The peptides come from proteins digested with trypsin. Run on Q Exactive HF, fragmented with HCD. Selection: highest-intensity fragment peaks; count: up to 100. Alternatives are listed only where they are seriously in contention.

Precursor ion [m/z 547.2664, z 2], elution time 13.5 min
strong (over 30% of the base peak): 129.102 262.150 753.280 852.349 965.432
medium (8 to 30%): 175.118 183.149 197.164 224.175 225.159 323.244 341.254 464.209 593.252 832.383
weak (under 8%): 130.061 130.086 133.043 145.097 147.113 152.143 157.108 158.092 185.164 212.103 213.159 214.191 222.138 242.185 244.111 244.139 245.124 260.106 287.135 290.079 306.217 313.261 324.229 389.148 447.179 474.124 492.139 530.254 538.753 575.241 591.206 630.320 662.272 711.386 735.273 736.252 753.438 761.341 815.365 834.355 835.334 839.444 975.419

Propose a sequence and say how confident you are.
1) KLVC[Carbamidomethyl]ESDSR - 99%

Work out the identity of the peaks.
133.043 Imm-C(cam)
157.108 y1-18
158.092 y1-17
175.118 y1
185.164 internal-LV-28
213.159 internal-LV
214.191 a2
224.175 b2-18
225.159 b2-17
242.185 b2
244.139 y2-18
245.124 y2-17
260.106 internal-VC[Carbamidomethyl]
262.150 y2
290.079 internal-C[Carbamidomethyl]E
313.261 a3
323.244 b3-18
324.229 b3-17
341.254 b3
389.148 internal-VC[Carbamidomethyl]E
447.179 y4-17
464.209 y4
492.139 internal-C[Carbamidomethyl]ESD
538.753 precursor-17(2+)
575.241 y5-18
593.252 y5
630.320 b5
735.273 y6-18
736.252 y6-17
753.280 y6
815.365 b7-17
832.383 b7
852.349 y7
965.432 y8

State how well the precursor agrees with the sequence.
Calculated m/z: 547.2690; error: -4.7 ppm.